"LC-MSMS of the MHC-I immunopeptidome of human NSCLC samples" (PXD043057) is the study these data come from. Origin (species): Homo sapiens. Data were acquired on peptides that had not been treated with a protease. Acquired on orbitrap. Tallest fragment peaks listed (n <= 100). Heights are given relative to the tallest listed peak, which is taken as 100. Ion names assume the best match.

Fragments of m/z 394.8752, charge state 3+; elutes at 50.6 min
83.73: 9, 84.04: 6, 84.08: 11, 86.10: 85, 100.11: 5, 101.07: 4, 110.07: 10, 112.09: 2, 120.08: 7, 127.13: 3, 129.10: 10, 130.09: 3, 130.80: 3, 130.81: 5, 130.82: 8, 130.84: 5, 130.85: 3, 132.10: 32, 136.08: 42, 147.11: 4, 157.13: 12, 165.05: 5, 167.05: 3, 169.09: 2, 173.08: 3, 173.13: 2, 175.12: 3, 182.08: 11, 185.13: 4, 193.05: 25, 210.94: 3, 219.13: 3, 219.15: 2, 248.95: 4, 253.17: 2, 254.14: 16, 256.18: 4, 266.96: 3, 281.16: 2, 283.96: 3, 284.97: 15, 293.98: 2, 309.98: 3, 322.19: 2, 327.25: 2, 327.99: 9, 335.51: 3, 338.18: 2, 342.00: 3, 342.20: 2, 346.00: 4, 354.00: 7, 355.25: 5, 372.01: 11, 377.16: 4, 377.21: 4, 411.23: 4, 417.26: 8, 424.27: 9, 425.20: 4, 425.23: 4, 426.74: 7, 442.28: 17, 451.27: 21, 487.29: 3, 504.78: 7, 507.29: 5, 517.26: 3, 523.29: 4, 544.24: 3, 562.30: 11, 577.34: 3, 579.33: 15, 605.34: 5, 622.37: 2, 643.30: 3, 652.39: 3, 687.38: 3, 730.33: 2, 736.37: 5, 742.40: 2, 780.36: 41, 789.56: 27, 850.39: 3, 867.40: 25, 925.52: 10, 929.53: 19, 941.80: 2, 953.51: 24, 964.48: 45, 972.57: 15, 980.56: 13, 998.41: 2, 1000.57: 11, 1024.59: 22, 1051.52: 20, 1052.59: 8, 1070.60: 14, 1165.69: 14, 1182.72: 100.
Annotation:
132.10: y1 +L
219.13: y2 +S
185.13: b2 +AL
322.19: b3 +H
736.37: b6 +ERE
425.23: b7²⁺ +L
964.48: b8 +D
1051.52: b9 +S
517.26: b9-H2O²⁺
157.13: a2
84.04: Imm-E-H2O
86.10: Imm-L/I
110.07: Imm-H
112.09: Imm-R-NH3
Likeliest peptide: ALHERELDSL
Probability correct: 0.99
Close rivals: nothing close
Mods: none
Molecular formula: C50H83N15O18
Calculated monoisotopic mass: 1181.6041 Da
Mass error: -0.2 ppm
Bond coverage: 6 of 9
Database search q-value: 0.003
From protein: Ankyrin repeat domain-containing protein 12 (ANKRD12, Q6UB98)
Observed mass: 1181.604 Da
Order not fixed by the main ion series: A1-L2, E4-E6